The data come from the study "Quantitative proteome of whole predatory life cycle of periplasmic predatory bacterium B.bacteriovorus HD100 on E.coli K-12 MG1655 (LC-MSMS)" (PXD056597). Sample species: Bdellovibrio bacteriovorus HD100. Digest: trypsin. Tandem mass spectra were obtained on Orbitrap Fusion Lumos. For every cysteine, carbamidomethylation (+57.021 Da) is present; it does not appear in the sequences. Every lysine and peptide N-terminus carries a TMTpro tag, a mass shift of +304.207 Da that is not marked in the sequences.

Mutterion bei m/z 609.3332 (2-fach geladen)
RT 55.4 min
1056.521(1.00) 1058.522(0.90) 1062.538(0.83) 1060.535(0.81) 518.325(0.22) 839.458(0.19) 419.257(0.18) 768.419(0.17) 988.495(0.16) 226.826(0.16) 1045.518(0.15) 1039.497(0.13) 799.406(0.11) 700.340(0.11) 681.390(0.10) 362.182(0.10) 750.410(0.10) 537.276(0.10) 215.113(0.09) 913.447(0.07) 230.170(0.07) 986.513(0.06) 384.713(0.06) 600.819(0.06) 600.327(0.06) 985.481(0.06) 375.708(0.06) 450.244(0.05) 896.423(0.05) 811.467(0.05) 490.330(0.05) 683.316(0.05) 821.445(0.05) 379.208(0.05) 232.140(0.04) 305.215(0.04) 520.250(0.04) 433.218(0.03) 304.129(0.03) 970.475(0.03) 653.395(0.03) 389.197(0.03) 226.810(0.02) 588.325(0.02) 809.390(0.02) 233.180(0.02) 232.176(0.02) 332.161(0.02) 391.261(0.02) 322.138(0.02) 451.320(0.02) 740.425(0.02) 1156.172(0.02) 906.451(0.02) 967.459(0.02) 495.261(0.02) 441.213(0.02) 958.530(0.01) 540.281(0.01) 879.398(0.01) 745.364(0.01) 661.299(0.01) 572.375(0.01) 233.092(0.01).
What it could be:
1. NVYSAFGR (99%)
PTMs: only the fixed ones | Molecular formula: C49[13C]7H85N13[15N]2O15 | Precursor mass error: -0.5 ppm | Matched intensity: 30% | Species: Bdellovibrio bacteriovorus | Stretches of unproven order: G7-R8
Annotated peaks: 232.140 y2; 379.208 y3; 450.244 y4; 537.276 y5; 700.340 y6; 799.406 y7; 419.257 b1; 518.325 b2; 681.390 b3; 768.419 b4; 839.458 b5; 215.113 y2-17; 362.182 y3-17; 433.218 y4-17; 520.250 y5-17; 683.316 y6-17; 750.410 b4-18; 821.445 b5-18; 391.261 a1; 490.330 a2; 653.395 a3; 740.425 a4; 811.467 a5; 600.327 precursor-18(2+); 600.819 precursor-17(2+); 304.129 internal YSA-18; 322.138 internal YSA; 305.215 intact tag